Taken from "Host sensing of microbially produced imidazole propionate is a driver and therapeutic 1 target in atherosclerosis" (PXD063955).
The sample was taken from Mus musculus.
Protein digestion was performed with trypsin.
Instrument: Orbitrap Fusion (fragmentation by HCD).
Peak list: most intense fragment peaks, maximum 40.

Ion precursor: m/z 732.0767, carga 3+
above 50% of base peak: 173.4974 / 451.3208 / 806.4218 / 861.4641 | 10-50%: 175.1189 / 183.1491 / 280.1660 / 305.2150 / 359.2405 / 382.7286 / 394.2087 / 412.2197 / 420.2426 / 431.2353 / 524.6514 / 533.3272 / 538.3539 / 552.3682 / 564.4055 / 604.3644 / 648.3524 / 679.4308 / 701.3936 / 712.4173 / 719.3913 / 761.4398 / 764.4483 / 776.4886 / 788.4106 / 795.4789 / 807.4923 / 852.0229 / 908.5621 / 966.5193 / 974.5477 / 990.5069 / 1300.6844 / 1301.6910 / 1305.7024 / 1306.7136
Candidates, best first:
  (tmtpro)-ALDQEIIEVDPDTK(tmtpro): 0.90
Modifications: a TMTpro tag on the N-terminus and a TMTpro tag on K14
Calculated monoisotopic mass: 2193.2026 Da
Precursor mass error: +2.6 ppm
Intensity explained: 30%
From protein: Small ribosomal subunit protein eS17 (Rps17, P63276)
Explained peaks: 305.2150: tag ion, 382.7286: y4++, 431.2353: y5-H2O++, 451.3208: y1, 552.3682: y2, 604.3644: b3, 764.4483: y4, 861.4641: b5, 974.5477: b6
Further peaks fit a co-eluting peptide: (tmtpro)-DIDASPSPLSVQDLK(tmtpro)/3 at m/z 731.75, with 533.3272: b2, 564.4055: y2, 648.3524: b3, 679.4308: y3, 719.3913: b4, 806.4218: b5, 807.4923: y4, 990.5069: b7